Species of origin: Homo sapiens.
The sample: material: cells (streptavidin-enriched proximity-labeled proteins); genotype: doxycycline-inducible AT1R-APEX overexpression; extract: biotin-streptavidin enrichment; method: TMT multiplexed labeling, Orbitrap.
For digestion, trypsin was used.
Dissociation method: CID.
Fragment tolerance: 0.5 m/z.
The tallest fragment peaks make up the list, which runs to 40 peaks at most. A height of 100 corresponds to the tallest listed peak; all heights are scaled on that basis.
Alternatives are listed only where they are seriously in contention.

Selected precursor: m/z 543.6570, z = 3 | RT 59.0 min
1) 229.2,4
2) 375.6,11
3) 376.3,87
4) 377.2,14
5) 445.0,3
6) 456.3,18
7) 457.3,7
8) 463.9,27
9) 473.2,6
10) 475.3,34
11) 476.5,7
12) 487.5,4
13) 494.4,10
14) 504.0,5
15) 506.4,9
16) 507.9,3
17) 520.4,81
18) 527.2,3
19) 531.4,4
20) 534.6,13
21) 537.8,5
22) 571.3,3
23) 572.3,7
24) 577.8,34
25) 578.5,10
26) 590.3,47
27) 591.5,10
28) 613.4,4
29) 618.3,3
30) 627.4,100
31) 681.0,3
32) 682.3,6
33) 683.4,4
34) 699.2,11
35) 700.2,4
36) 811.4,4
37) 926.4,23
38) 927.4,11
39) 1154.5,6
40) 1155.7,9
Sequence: [+229.1629]-LLPEEDLDVK[+229.1629], probability 0.99
Matched intensity: 80%
Backbone bonds with an ion: 7 of 9
Protein match: Mitotic checkpoint serine/threonine-protein kinase BUB1 beta (BUB1B, O60566)
Location: 638-647
Taxon: Homo sapiens
Residues whose order the peaks leave open: L1-L2, P3-E4
Matched peaks: y(1)+ = 376.3, y(2)+ = 475.3, y(3)+ = 590.3, b(2)+ = 456.3, b(4)+ = 682.3, b(5)+ = 811.4, b(6)+ = 926.4, b(6)++ = 463.9, b(7)++ = 520.4, b(8)+ = 1154.5, b(8)++ = 577.8, b(9)++ = 627.4, y(3)-H2O+ = 572.3, b(9)-H2O++ = 618.3, parent-H2O+++ = 537.8, y(1)+ isotope = 377.2, y(2)+ isotope = 476.5, y(3)+ isotope = 591.5, b(6)+ isotope = 927.4